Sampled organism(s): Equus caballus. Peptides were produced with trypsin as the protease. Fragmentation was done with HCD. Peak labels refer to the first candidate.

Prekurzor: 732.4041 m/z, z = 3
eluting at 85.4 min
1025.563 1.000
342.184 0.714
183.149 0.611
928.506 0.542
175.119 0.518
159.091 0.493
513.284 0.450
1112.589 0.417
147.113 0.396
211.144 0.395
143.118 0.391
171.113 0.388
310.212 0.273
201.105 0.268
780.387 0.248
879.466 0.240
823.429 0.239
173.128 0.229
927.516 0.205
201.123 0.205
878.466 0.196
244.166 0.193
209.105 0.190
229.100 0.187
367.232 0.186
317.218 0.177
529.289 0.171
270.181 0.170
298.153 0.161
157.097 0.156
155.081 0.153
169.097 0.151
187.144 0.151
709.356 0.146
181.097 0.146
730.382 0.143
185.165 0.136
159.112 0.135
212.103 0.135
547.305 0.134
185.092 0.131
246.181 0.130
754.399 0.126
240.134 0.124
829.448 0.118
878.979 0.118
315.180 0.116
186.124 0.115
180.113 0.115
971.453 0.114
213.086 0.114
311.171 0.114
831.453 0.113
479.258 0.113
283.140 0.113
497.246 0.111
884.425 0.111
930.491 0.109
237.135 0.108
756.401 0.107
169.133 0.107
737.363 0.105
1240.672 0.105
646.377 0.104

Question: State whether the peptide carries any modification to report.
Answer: No modifications to list.

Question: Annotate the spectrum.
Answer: 147.113 -> y1, 246.181 -> y2, 317.218 -> y3, 159.112 -> y3^2, 547.305 -> y5, 646.377 -> y6, 831.453 -> y8, 928.506 -> y9, 1025.563 -> y10, 513.284 -> y10^2, 1112.589 -> y11, 1240.672 -> y12, 927.516 -> y18^2, 229.100 -> b2, 342.184 -> b3, 315.180 -> y6-NH3^2, 201.105 -> a2, 143.118 -> GL-CO internal, 155.081 -> PG internal, 157.097 -> VG internal, 171.113 -> GL internal, 173.128 -> VT-CO internal, 183.149 -> PI-CO internal, 185.092 -> SP internal, 201.123 -> VT internal, 211.144 -> PI internal, 270.181 -> IVG internal, 283.140 -> PGQ internal, 310.212 -> PIV internal, 367.232 -> PIVG internal, 479.258 -> PPGQV internal, 159.091 -> imm. W

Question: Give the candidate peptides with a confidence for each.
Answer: MPIVGLGTWKSPPGQVTEAVK
Conf.: 99%
Other contenders: none

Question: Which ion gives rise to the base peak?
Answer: Peak m/z 1025.563 -> y10: the last 10 residues (PPGQVTEAVK), charge 1+.